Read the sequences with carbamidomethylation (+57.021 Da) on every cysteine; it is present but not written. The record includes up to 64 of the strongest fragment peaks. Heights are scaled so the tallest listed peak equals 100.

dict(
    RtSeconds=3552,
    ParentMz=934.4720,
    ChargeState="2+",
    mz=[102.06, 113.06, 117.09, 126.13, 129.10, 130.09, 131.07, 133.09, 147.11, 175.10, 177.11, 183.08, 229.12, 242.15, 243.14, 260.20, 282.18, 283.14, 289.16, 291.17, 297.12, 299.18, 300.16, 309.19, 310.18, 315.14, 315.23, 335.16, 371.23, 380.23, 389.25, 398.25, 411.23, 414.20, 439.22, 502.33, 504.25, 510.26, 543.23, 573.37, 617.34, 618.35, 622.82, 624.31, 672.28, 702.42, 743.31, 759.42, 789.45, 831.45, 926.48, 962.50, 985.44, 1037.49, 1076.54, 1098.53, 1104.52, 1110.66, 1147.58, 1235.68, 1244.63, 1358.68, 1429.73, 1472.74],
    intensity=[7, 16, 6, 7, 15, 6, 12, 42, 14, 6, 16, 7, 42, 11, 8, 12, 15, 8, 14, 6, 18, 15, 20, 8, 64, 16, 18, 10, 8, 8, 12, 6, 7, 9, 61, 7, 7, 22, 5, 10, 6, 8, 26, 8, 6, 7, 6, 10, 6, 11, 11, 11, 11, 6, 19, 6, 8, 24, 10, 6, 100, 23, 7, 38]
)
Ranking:
- [-17.0265]-QVVEANPANMEEALEIK, probability 0.99
Chemical formula: C80H130N20O29S | Protein match: Elongation factor Ts (tsf, A0AAW8RBL8) | Position in protein: 99-115 | Taxon: Carnobacterium divergens | Observed mass: 1866.929 Da | Residues the ladder does not order: Q1-V3
Assigned peaks: 147.11 = y1, 260.20 = y2, 389.25 = y3, 502.33 = y4, 573.37 = y5, 702.42 = y6, 831.45 = y7, 962.50 = y8, 1076.54 = y9, 1147.58 = y10, 1244.63 = y11, 622.82 = y11(2+), 1358.68 = y12, 1429.73 = y13, 310.18 = b3, 439.22 = b4, 510.26 = b5, 624.31 = b6, 1037.49 = b10, 129.10 = y1-H2O, 130.09 = y1-NH3, 371.23 = y3-H2O, 282.18 = a3, 411.23 = a4, 229.12 = internal VE, 243.14 = internal LE, 283.14 = internal ANP, 297.12 = internal EAN-H2O, 300.16 = internal VEA, 315.14 = internal EAN, 414.20 = internal VEAN, 543.23 = internal PANME, 672.28 = internal PANMEE, 102.06 = immonium E

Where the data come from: Protease: trypsin. The instrument was Q Exactive HF-X, and the fragmentation method was HCD.